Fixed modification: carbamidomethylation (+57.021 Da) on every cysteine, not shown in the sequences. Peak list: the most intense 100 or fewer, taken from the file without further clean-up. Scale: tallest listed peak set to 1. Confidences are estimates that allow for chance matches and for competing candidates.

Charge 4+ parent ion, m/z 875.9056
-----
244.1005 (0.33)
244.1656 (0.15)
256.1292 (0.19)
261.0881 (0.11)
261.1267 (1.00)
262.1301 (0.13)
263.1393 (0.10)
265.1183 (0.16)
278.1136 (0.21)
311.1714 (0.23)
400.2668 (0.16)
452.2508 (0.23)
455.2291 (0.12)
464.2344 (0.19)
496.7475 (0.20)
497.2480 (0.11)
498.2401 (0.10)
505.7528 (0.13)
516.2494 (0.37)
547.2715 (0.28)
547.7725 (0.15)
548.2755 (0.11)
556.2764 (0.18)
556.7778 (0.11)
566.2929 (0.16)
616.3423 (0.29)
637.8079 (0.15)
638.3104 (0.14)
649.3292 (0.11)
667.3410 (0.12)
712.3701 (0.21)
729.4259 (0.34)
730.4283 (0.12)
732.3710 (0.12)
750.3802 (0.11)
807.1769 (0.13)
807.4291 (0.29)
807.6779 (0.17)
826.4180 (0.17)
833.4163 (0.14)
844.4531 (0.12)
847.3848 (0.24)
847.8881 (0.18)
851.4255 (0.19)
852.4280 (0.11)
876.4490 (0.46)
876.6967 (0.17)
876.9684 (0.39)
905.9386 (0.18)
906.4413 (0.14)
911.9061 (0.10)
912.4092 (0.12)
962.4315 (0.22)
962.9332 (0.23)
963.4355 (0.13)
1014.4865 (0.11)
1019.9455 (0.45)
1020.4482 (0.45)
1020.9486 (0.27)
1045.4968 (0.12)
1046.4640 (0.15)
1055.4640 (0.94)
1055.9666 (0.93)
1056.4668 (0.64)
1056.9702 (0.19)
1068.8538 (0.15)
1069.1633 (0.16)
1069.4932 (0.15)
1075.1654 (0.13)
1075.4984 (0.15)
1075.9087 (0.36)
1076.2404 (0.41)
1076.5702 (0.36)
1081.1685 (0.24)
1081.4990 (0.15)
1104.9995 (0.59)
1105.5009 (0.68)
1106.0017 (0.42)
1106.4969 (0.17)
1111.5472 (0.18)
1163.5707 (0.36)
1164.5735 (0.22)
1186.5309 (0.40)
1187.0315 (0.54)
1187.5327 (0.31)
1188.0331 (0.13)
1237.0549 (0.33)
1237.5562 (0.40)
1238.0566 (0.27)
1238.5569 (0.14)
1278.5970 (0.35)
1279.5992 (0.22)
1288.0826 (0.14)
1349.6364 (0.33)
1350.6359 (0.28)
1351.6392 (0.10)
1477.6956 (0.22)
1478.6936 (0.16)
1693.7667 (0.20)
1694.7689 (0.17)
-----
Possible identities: {"LM[+15.9949]PSAPVNTTTYVADTESEQADTW[+31.9898]DLSERPK": "highly likely, 90%"}
Molecular formula: C148H230N38O58S; Precursor mass error: -0.1 ppm; Intensity explained: 68%; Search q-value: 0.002; Protein match: Nibrin (NBN, O60934); Protein positions: 352-382; Precursor neutral mass: 3499.593 Da; Residues whose order the peaks leave open: L1-M2, P3-A5, P6-V7, S18-E19, T23-W24, S27-E28, P30-K31
Fragment matches:
y2 +PK: 244.1656
y3 +R: 400.2668
y5 +SE: 616.3423
y6 +L: 729.4259
y7 +D: 844.4531
y9 +TW[+31.9898]: 1163.5707
y10 +D: 1278.5970
y11 +A: 1349.6364
y12 +Q: 1477.6956
y14 +SE: 1693.7667
y14(2+): 847.3848
y15(2+) +E: 911.9061
y16(2+) +T: 962.4315
y17(2+) +D: 1019.9455
y18(2+) +A: 1055.4640
y19(2+) +V: 1104.9995
y20(2+) +Y: 1186.5309
y21(2+) +T: 1237.0549
b2 +LM[+15.9949]: 261.1267
b5 +PSA: 516.2494
b7 +PV: 712.3701
b8 +N: 826.4180
y8-NH3: 1045.4968
y18-H2O(2+): 1046.4640
b5-CH4SO: 452.2508
b5-H2O: 498.2401
b11-H2O: 1111.5472
int. PSA: 256.1292
int. YV: 263.1393
int. TY: 265.1183
int. PVN: 311.1714
int. PSAPVN: 566.2929
b2 isotope: 262.1301
y6 isotope: 730.4283
y14(2+) isotope: 847.8881
y15(2+) isotope: 912.4092
y16(2+) isotope: 962.9332
y16(2+) 2nd isotope: 963.4355
y17(2+) isotope: 1020.4482
y17(2+) 2nd isotope: 1020.9486
y18(2+) isotope: 1055.9666
y18(2+) 2nd isotope: 1056.4668
y18(2+) 3rd isotope: 1056.9702
y19(2+) isotope: 1105.5009
y19(2+) 2nd isotope: 1106.0017
y19(2+) 3rd isotope: 1106.4969
y9 isotope: 1164.5735
y20(2+) isotope: 1187.0315
y20(2+) 2nd isotope: 1187.5327
y20(2+) 3rd isotope: 1188.0331
y21(2+) isotope: 1237.5562
y21(2+) 2nd isotope: 1238.0566
y21(2+) 3rd isotope: 1238.5569
y10 isotope: 1279.5992
y11 isotope: 1350.6359
y11 2nd isotope: 1351.6392
y12 isotope: 1478.6936
y14 isotope: 1694.7689

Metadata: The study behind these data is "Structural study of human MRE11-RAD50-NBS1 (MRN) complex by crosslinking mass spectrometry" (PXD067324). The sample was sourced from Homo sapiens. For digestion, trypsin was used. Acquisition instrument: Orbitrap Exploris 480. Peaks come from MaxQuant's processed lists, in which most multiply charged fragments are given as 1+.